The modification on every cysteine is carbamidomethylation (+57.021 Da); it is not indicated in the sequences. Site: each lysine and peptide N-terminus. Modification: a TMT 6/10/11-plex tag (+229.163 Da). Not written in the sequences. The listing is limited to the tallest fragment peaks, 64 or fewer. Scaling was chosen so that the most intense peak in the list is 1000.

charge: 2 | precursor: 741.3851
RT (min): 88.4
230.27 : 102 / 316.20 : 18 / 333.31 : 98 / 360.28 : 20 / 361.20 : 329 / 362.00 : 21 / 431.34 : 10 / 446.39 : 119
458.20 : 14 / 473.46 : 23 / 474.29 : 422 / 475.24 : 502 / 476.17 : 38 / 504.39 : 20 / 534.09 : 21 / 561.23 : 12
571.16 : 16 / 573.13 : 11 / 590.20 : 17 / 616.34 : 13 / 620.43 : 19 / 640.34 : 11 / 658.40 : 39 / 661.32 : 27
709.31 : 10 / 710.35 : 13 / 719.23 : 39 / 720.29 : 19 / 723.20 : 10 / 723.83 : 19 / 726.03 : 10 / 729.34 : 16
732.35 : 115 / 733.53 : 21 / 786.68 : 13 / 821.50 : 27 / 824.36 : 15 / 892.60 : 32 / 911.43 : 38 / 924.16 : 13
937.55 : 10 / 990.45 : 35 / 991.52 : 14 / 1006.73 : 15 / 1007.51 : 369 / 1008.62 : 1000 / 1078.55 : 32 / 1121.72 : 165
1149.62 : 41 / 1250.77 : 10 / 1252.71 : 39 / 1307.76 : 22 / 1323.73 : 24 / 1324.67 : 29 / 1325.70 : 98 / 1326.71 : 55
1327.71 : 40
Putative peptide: MIPSYADAATGR
Assignment confidence: 99%
Competing matches: none
Formula: C61[13C]4H105N16[15N]O20S | Monoisotopic mass: 1480.7547 Da | Matched intensity: 80% | Precursor neutral mass: 1480.756 Da | Residues whose order the peaks leave open: T10-G11
Fragment assignments:
ion	m/z
a1 or y3	333.31
b1	361.20
a2	446.39
b2	474.29
y5	475.24
y5 isotope	476.17
b4	658.40
y7	661.32
prec-H2O^2+	732.35
b5	821.50
b6	892.60
y9	911.43
y10-H2O	990.45
b7	1007.51
y10	1008.62
b8	1078.55
y11	1121.72
b9	1149.62
b11	1307.76

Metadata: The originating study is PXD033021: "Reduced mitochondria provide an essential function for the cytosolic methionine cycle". Derived from Paratrimastix pyriformis. Recorded for this sample: material: cells; tmt channels: differential centrifugation subcellular fractions (LOPIT). Proteins were digested with trypsin. Instrument: Orbitrap Fusion (fragmentation by CID). The fragment scans are low resolution (about ±0.5 m/z).